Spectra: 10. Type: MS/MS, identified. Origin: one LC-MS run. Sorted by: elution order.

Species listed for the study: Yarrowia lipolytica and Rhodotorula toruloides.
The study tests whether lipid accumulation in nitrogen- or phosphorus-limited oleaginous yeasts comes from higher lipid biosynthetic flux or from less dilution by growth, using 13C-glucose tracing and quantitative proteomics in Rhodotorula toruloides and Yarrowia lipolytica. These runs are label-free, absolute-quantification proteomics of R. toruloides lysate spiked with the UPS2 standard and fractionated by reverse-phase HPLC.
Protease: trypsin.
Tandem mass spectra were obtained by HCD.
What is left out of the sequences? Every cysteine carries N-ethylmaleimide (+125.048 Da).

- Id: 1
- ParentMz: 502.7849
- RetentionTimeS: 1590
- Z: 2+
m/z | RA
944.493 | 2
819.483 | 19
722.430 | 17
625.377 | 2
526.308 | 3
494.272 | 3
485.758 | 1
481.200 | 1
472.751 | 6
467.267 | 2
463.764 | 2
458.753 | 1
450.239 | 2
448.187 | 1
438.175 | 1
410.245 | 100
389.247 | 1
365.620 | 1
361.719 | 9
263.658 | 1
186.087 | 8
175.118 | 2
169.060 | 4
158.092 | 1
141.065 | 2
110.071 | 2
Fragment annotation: y1 +R at 175.118, y3 +LT at 389.247, y4 +H at 526.308, y4^2 at 263.658, y5 +V at 625.377, y6 +P at 722.430, y6^2 at 361.719, y7 +P at 819.483, y7^2 at 410.245, y8^2 +N at 467.267, b2 +AN at 186.087, y8-NH3^2 at 458.753, b2-NH3 at 169.060, a2 at 158.092, p-NH3^2 at 494.272, imm H at 110.071
Best candidate: ANPPVHLTR
Chance of being right: 99%
Error: -1.1 ppm | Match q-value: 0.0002

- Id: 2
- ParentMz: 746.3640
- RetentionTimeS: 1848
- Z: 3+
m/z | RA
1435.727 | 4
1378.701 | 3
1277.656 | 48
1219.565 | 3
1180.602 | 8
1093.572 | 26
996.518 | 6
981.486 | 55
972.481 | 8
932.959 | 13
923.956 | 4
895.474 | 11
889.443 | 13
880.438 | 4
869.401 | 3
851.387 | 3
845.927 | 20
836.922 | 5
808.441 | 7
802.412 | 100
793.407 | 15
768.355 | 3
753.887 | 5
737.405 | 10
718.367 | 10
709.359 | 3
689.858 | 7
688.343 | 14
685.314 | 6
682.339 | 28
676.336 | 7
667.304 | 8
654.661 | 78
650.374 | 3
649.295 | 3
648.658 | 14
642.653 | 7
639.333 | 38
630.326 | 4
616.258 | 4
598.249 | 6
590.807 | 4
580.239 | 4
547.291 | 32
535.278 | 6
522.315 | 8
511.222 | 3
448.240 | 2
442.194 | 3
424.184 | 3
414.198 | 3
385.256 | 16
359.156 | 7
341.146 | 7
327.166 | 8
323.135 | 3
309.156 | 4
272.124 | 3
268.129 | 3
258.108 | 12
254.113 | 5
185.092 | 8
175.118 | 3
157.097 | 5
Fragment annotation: y1 +R at 175.118, y3 +PL at 385.256, y4 +H at 522.315, y5 +Q at 650.374, y6 +S at 737.405, y7 +A at 808.441, y8 +S at 895.474, y8^2 at 448.240, y9 +T at 996.518, y10 +P at 1093.572, y10^2 at 547.291, y11 +S at 1180.602, y11^2 at 590.807, y12 +P at 1277.656, y12^2 at 639.333, y13 +T at 1378.701, y13^2 at 689.858, y14 +G at 1435.727, y14^2 at 718.367, y15^2 +A at 753.887, y16^2 +P at 802.412, y17^2 +S at 845.927, y18^2 +S at 889.443, y19^2 +S at 932.959, y20^2 +P at 981.486, y20^3 at 654.661, y21^3 +T at 688.343, y12-H2O^2 at 630.326, y14-H2O^2 at 709.359, y16-H2O^2 at 793.407, y17-H2O^2 at 836.922, y18-H2O^2 at 880.438, y19-H2O^2 at 923.956, y20-H2O^2 at 972.481, b3-H2O at 258.108, b5-H2O at 442.194, b7-H2O at 616.258, int(PS-CO) at 157.097, int(PS) at 185.092, int(PSS-H2O) at 254.113, int(PSS) at 272.124, int(PAGT) at 327.166, int(PSSS) at 359.156
Best candidate: SSTPSSSPAGTPSPTSASQHPLR
Chance of being right: 99%
Error: -0.8 ppm | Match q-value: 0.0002

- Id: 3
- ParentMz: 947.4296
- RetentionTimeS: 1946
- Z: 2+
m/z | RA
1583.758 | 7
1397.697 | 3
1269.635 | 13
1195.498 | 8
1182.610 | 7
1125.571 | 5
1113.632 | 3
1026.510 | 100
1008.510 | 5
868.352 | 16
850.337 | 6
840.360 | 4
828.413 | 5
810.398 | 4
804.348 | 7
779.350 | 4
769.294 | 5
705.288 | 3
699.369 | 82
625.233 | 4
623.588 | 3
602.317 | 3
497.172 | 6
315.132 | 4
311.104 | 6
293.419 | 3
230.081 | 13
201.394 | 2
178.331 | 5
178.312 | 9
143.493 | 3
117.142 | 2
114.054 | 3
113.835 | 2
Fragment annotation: y5 at 602.317, y6 +P at 699.369, y7 +E at 828.413, y9 +PT at 1026.510, y10 +V at 1125.571, y11 +G at 1182.610, y12 +S at 1269.635, y13 +Q at 1397.697, y15 +GE at 1583.758, b2 +YM(ox) at 311.104, b4 +GE at 497.172, b5 +Q at 625.233, b7 +SG at 769.294, b8 +V at 868.352, b11 +PTE at 1195.498, y7-H2O at 810.398, y9-H2O at 1008.510, b7-CH4SO at 705.288, b8-H2O at 850.337, a8 at 840.360, int(GEQ) at 315.132
Best candidate: YM(ox)GEQSGVPTEPPEQTK
Chance of being right: 99%
Error: -0.8 ppm | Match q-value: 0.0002

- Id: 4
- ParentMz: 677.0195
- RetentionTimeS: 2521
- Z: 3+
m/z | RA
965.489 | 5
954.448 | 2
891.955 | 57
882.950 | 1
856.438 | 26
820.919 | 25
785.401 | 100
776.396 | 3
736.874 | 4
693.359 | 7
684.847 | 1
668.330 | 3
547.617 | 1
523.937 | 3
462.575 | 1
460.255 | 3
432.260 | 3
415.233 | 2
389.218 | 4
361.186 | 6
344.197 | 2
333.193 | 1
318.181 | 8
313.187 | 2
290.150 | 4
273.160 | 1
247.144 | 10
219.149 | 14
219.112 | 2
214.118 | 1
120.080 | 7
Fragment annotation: y13^2 at 693.359, y14^2 +S at 736.874, y15^2 +P at 785.401, y16^2 +A at 820.919, y17^2 +A at 856.438, y18^2 +A at 891.955, y19^2 +F at 965.489, b2 +VF at 247.144, b3 +A at 318.181, b4 +A at 389.218, b5 +A at 460.255, y13-NH3^2 at 684.847, y15-H2O^2 at 776.396, y18-H2O^2 at 882.950, a2 at 219.149, a5 at 432.260, int(AAA) at 214.118, int(FA) at 219.112, int(FAA) at 290.150, int(FAAA) at 361.186, imm F at 120.080
Best candidate: VFAAAPSPSLSSSPSQSRPR
Chance of being right: 90%
Error: -1.1 ppm | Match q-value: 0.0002

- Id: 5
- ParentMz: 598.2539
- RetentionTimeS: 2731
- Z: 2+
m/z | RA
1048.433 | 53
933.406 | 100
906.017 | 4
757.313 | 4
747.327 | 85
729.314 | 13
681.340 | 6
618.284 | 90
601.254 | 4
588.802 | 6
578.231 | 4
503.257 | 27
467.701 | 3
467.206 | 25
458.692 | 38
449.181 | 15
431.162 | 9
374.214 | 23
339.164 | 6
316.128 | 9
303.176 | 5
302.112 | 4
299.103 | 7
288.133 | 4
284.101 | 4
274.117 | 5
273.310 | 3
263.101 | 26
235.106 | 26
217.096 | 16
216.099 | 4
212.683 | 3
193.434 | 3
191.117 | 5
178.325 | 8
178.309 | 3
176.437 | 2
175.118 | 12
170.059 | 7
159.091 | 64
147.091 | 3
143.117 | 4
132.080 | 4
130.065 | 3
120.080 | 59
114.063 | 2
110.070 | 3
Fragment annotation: y1 +R at 175.118, y2 +Q at 303.176, y3 +A at 374.214, y4 +E at 503.257, y5 +D at 618.284, y6 +E at 747.327, y7 +W at 933.406, y7^2 at 467.206, y8 +D at 1048.433, b2 +FD at 263.101, b3 +W at 449.181, y5-NH3 at 601.254, y6-H2O at 729.314, y7-NH3^2 at 458.692, a2 at 235.106, int(DW-CO) at 274.117, int(WE-CO) at 288.133, int(DW) at 302.112, int(WE) at 316.128, imm F at 120.080, imm W at 159.091
Best candidate: FDWEDEAQR
Chance of being right: 99%
Error: -0.8 ppm | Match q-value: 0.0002

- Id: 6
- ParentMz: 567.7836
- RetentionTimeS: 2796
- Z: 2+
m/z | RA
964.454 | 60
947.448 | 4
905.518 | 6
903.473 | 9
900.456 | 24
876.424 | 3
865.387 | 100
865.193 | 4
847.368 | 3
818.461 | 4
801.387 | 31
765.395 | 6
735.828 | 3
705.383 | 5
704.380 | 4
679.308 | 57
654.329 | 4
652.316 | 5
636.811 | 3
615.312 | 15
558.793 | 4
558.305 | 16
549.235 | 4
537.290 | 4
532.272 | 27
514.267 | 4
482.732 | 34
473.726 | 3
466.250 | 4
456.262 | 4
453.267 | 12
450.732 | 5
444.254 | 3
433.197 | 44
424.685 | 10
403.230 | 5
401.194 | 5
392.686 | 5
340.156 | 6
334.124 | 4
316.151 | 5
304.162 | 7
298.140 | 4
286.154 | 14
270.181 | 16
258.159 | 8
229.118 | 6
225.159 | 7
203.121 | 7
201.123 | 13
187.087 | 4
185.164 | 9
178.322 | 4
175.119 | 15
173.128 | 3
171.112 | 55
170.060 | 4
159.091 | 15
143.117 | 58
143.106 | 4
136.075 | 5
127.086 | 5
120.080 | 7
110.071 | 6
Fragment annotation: y1 +R at 175.119, y2 +E at 304.162, y3 +V at 403.230, y4 +E at 532.272, y5 +M(ox) at 679.308, y5^2 at 340.156, y6 +W at 865.387, y6^2 at 433.197, y7 +V at 964.454, y7^2 at 482.732, b2 +AV at 171.112, b3 +V at 270.181, b4 +W at 456.262, y2-H2O at 286.154, y4-H2O at 514.267, y5-CH4SO at 615.312, y6-CH4SO at 801.387, y6-NH3^2 at 424.685, y7-CH4SO at 900.456, y7-CH4SO^2 at 450.732, y7-H2O^2 at 473.726, a2 at 143.117, int(EV-CO) at 201.123, int(EV) at 229.118, int(WM(ox)) at 334.124, imm W at 159.091
Best candidate: AVVWM(ox)EVER
Chance of being right: 99%
Error: -1.1 ppm | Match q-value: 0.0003

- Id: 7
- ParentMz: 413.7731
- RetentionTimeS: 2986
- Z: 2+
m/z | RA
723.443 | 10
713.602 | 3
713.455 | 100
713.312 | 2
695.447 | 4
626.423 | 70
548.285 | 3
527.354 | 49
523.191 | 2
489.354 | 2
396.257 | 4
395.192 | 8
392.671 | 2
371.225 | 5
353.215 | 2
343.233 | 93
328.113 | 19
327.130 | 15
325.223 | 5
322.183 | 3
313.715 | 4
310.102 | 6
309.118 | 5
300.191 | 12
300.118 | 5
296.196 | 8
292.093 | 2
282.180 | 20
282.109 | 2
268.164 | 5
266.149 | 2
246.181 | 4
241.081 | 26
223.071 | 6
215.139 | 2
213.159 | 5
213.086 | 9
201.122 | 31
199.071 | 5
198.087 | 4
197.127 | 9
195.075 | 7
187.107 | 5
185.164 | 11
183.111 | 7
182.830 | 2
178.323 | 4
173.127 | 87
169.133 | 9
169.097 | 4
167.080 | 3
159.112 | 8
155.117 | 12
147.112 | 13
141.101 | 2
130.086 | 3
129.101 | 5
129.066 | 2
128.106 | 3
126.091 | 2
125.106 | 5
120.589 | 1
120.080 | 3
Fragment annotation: y1 +K at 147.112, y2 +V at 246.181, y3 +P at 343.233, y5 +LA at 527.354, y6 +V at 626.423, y6^2 at 313.715, y7 +S at 713.455, b2 +LS at 201.122, b3 +V at 300.191, y1-H2O at 129.101, y1-NH3 at 130.086, y3-H2O at 325.223, y4-H2O at 396.257, y7-H2O at 695.447, b2-H2O at 183.111, b3-H2O at 282.180, a2 at 173.127, int(AP-CO) at 141.101, int(SV-CO) at 159.112, int(AP) at 169.097, int(PV-CO) at 169.133, int(VL-CO) at 185.164, int(SV) at 187.107, int(PV) at 197.127, int(VL) at 213.159, int(APV) at 268.164, int(SVLA) at 371.225
Best candidate: LSVLAPVK
Chance of being right: 99%
Error: -0.9 ppm | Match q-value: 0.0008

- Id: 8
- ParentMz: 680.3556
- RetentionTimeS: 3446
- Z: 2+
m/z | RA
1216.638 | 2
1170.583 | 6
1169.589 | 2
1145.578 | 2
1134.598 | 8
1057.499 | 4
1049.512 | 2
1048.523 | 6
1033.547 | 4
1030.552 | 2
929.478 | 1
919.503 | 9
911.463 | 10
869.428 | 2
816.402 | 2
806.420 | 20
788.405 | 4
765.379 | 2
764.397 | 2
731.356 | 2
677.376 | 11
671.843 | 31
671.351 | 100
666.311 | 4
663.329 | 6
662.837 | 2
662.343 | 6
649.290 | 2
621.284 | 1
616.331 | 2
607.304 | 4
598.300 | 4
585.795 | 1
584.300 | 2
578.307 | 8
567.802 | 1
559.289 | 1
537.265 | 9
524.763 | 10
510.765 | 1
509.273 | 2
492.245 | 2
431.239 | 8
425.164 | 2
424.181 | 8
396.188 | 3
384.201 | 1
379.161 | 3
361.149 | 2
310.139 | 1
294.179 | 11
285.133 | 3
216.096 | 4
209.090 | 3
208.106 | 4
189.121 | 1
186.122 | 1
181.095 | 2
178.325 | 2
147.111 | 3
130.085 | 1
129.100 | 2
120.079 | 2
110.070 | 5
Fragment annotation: y1 +K at 147.111, y2 +F at 294.179, y3 +H at 431.239, y4 +F at 578.307, y5 +V at 677.376, y6 +E at 806.420, y7 +L at 919.503, y8 +N at 1033.547, y9 +T at 1134.598, y9^2 at 567.802, y10^2 +P at 616.331, b8 at 929.478, b10^2 +HF at 607.304, y1-NH3 at 130.085, y6-H2O at 788.405, y9-NH3^2 at 559.289, b2-H2O at 208.106, b2-NH3 at 209.090, b3-NH3 at 310.139, b4-NH3 at 424.181, b5-NH3 at 537.265, b6-NH3 at 666.311, b7-H2O at 764.397, b7-NH3 at 765.379, b8-H2O at 911.463, b9-H2O at 1048.523, b9-NH3 at 1049.512, b9-H2O^2 at 524.763, b10-H2O^2 at 598.300, p-H2O^2 at 671.351, p-NH3^2 at 671.843, int(TN) at 216.096, int(FH) at 285.133, int(VFH) at 384.201, imm H at 110.070, imm F at 120.079
Best candidate: QPTNLEVFHFK
Chance of being right: 99%
Error: -1.2 ppm | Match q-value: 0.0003

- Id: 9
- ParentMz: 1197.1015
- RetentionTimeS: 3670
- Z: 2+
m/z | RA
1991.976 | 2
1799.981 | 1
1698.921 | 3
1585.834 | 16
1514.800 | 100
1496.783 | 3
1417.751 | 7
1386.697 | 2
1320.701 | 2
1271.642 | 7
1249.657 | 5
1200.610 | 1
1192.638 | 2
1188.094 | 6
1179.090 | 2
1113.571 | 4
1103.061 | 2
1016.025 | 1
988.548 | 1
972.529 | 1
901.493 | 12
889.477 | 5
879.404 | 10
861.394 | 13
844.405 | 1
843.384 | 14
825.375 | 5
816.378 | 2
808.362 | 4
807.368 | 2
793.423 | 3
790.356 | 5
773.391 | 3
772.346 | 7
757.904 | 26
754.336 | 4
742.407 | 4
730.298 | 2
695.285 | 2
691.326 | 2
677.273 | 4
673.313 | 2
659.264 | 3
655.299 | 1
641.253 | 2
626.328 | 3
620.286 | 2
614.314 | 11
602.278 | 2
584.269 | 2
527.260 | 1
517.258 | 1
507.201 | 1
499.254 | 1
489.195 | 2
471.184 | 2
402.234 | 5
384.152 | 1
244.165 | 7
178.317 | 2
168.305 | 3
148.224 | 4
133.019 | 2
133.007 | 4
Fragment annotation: y2 +PK at 244.165, y4 +SA at 402.234, y5 +D at 517.258, y6 +P at 614.314, y7 +K at 742.407, y8 +F at 889.477, y9 +V at 988.548, y11 +GF at 1192.638, y12 +G at 1249.657, y13 +A at 1320.701, y14 +P at 1417.751, y15 +P at 1514.800, y15^2 at 757.904, y16 +A at 1585.834, y16^2 at 793.423, y17 +L at 1698.921, y18 +T at 1799.981, y21^2 +GSS at 1016.025, y23^2 +SS at 1103.061, b6 at 507.201, b8 +ST at 695.285, b9 +L at 808.362, b10 +A at 879.404, b21 at 1991.976, y5-H2O at 499.254, y15-H2O at 1496.783, b6-H2O at 489.195, b8-H2O at 677.273, b9-H2O at 790.356, b10-H2O at 861.394, p-H2O^2 at 1188.094, int(PPAGGF) at 527.260
Best candidate: STSSGSSTLAPPAGGFVFKPDSAPK
Chance of being right: 99%
Error: -1.1 ppm | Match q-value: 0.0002

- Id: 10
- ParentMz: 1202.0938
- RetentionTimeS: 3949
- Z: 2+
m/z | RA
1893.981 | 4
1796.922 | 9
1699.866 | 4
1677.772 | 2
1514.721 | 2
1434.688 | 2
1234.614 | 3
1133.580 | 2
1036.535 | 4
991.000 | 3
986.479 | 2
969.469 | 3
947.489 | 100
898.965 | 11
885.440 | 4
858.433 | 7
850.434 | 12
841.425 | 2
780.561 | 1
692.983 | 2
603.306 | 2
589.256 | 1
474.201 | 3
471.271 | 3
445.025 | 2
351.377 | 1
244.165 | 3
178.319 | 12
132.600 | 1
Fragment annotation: y2 +PK at 244.165, y6 at 603.306, y9 +PSA at 858.433, y10 +Q at 986.479, y11 +F at 1133.580, y12 +T at 1234.614, y17 at 1699.866, y17^2 at 850.434, y18 +P at 1796.922, y18^2 at 898.965, y19 +P at 1893.981, y19^2 at 947.489, y20^2 +S at 991.000, b10 at 969.469, y17-H2O^2 at 841.425, b6-H2O at 589.256
Best candidate: SSTFSPPPPASLTFQPSASSNAPK
Chance of being right: 90%
Error: -1.0 ppm | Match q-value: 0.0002